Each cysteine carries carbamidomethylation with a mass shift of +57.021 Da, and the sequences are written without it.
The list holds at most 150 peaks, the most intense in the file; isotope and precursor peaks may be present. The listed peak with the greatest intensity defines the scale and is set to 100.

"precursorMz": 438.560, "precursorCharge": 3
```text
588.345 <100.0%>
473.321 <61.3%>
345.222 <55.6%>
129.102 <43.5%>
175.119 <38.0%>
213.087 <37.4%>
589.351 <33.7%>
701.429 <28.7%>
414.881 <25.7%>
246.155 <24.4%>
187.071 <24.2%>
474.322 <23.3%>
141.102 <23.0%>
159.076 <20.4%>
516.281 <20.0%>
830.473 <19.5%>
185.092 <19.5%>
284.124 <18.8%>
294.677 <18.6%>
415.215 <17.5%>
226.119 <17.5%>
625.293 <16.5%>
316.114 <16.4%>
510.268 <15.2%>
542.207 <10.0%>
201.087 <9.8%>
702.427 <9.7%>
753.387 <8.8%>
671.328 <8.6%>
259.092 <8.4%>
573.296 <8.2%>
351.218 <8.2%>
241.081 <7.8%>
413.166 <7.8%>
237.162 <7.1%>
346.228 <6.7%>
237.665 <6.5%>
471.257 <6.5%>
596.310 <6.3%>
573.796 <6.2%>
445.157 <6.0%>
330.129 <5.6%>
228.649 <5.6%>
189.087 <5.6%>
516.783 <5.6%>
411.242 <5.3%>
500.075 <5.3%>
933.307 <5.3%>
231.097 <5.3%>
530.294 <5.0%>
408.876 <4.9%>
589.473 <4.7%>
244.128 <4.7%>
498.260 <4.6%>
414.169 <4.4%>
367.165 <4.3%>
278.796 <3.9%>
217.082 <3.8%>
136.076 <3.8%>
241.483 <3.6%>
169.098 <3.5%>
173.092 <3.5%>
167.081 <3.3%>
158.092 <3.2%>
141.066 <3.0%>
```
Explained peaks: 175.119: y1 +R | 246.155: y2 +A | 345.222: y3 +V | 473.321: y4 +K | 237.162: y4²⁺ | 588.345: y5 +D | 294.677: y5²⁺ | 701.429: y6 +L | 351.218: y6²⁺ | 830.473: y7 +E | 573.296: y10²⁺ +DAE | 414.881: y11³⁺ +P | 169.098: b2 +AP | 284.124: b3 +D | 158.092: y1-NH3 | 228.649: y4-NH3²⁺ | 471.257: y8-H2O²⁺ | 141.102: a2 | 159.076: int(DA-CO) | 173.092: int(AE-CO) | 185.092: int(PD-CO) | 187.071: int(DA) | 201.087: int(AE) | 213.087: int(PD) | 231.097: int(EE-CO) | 241.081: int(EE-H2O) | 244.128: int(DK) | 259.092: int(EE) | 316.114: int(DAE) | 330.129: int(AEE) | 413.166: int(PDAE) | 445.157: int(DAEE) | 542.207: int(PDAEE) | 346.228: y3 13C | 414.169: int(PDAE) 13C | 415.215: y11³⁺ 13C | 474.322: y4 13C | 573.796: y10²⁺ 13C | 589.351: y5 13C | 702.427: y6 13C
Sequences that fit:
1. APDAEELDKVAR: 99%
Elemental formula: C55H92N16O21 | Theoretical neutral mass: 1312.6623 Da | Protein match: Carboxypeptidase A4 (CPA4, Q9UI42) | Residues: 325-336 | Species: Homo sapiens | Precursor neutral mass: 1312.658 Da

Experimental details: The sample was obtained from Homo sapiens. The enzyme used for digestion was trypsin. Fragmentation method: HCD.